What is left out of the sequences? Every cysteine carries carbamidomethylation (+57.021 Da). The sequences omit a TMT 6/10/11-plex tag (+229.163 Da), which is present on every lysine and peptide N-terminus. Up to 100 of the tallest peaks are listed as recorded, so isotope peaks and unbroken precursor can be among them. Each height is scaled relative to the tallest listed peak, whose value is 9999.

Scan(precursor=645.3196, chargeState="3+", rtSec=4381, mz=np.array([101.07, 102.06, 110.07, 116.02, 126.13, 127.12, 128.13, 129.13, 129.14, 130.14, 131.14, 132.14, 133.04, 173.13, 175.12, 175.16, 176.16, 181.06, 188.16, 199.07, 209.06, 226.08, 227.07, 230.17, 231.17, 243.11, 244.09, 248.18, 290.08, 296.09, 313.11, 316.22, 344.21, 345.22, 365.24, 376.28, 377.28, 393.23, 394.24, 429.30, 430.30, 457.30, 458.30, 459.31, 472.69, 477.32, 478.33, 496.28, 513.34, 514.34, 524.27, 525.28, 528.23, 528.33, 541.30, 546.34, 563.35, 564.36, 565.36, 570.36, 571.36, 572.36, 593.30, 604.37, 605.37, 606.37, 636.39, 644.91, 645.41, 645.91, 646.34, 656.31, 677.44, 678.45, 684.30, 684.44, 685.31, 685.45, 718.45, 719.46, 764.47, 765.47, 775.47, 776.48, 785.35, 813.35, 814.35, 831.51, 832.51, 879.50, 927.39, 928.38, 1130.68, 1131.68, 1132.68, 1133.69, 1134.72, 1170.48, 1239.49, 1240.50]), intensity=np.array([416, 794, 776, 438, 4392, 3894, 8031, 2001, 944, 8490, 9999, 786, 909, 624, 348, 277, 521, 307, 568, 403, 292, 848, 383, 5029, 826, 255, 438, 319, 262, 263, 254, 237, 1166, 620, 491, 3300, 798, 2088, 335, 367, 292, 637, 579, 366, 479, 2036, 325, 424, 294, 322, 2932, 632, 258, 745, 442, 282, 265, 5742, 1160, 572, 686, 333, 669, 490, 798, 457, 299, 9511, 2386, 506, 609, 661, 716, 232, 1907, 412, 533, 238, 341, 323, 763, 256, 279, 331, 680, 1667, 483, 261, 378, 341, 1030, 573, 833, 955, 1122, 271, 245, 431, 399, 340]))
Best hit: YMCENQDSISTK
ID confidence: near certain
Elemental formula: C75[13C]8H134N18[15N]2O28S2; From protein: Albumin (ALB, P49822); Protein's organism: Canis lupus; Order not fixed by the main ion series: none
Fragment ions: 101.07 imm. Q, 102.06 imm. E, 126.13 tag reporter, 127.12 tag reporter, 128.13 tag reporter, 129.13 tag reporter, 129.14 tag reporter, 130.14 tag reporter, 131.14 tag reporter, 132.14 tag reporter 13C, 133.04 imm. C(cam), 226.08 internal-EN-H2O, 230.17 intact tag, 231.17 intact tag 13C, 243.11 internal-NQ, 244.09 internal-EN, 290.08 internal-CE, 365.24 a1, 376.28 y1, 377.28 y1 13C, 393.23 b1, 394.24 b1 13C, 459.31 y2-H2O, 477.32 y2, 478.33 y2 13C, 496.28 a2, 524.27 b2, 525.28 b2 13C, 546.34 y3-H2O, 564.36 y3, 565.36 y3 13C, 656.31 a3, 677.44 y4, 678.45 y4 13C, 684.30 b3, 685.31 b3 13C, 764.47 y5, 765.47 y5 13C, 785.35 a4, 813.35 b4, 814.35 b4 13C, 879.50 y6, 927.39 b5, 928.38 b5 13C, 1170.48 b7, 1239.49 b8-H2O, 1240.50 b8-H2O 13C

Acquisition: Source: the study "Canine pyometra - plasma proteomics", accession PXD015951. Sample origin: Canis lupus familiaris. Plasma proteome profiles of dogs with pyometra, a uterine inflammatory disease from secondary bacterial infection, were compared with clinically healthy dogs. Six healthy and six affected bitches were analysed with TMT sixplex labelling, with a pooled internal standard in each set. Recorded for this sample: material: blood plasma. The proteins underwent trypsin digestion. Instrument used: Q Exactive Plus.